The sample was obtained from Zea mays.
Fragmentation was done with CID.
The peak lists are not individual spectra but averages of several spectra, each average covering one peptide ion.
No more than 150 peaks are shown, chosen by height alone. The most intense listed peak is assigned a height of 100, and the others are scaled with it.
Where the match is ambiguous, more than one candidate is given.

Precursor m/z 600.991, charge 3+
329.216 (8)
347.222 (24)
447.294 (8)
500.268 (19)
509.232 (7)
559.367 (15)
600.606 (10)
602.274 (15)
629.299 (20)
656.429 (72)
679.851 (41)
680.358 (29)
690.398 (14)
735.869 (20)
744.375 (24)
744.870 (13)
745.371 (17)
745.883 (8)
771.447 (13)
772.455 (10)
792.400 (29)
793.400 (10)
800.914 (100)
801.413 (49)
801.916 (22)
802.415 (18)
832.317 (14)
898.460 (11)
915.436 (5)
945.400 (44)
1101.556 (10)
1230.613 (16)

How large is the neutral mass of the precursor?
First m/z − 1.00728, then × 3: 1799.951 Da.

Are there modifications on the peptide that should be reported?
No.

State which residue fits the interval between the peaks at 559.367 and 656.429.
Gap: 97.062 | Match: proline (P) | Residue mass: 97.053

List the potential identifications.
- SILEKEESNDPLVTVK - firm, 99%

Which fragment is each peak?
y3-H2O at 329.216, y3 at 347.222, int LEKE at 500.268, y5 at 559.367, y6 at 656.429, y12^2+ at 679.851, y12^2+ iso1 at 680.358, y13-NH3^2+ at 735.869, y13^2+ at 744.375, y13^2+ iso1 at 744.870, y13^2+ iso2 at 745.371, y13^2+ iso3 at 745.883, y7 at 771.447, y7 iso1 at 772.455, y14-NH3^2+ at 792.400, y14^2+ at 800.914, y14^2+ iso1 at 801.413, y14^2+ iso2 at 801.916, y14^2+ iso3 at 802.415, b8-H2O at 898.460, y10 at 1101.556, y11 at 1230.613

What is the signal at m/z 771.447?
What appears at m/z 771.447 is y7, namely the last 7 residues (DPLVTVK), charge 1+.

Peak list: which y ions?
y3, y5, y6, y7, y10, y11, y12, y13 and y14.

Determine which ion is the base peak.
That's y14^2+ at m/z 800.914, in other words the last 14 residues (LEKEESNDPLVTVK), charge 2+.